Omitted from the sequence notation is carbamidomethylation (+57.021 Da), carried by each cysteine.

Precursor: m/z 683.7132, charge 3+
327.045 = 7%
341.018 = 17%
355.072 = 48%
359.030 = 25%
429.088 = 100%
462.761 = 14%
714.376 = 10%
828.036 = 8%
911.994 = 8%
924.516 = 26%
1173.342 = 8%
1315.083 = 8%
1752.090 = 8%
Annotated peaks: y10 (924.516), y10²⁺ (462.761), b7 (714.376)
Call: DLAETIAGVALAPLGPAGEVGK, probability 60%; or other, probability 40%

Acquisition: The biological material was derived from Myxococcus xanthus DK 1622. Recorded for this sample: strain: DK1622 background; material: cells. Digest: trypsin. MS/MS on Orbitrap Exploris 480, fragmentation by HCD.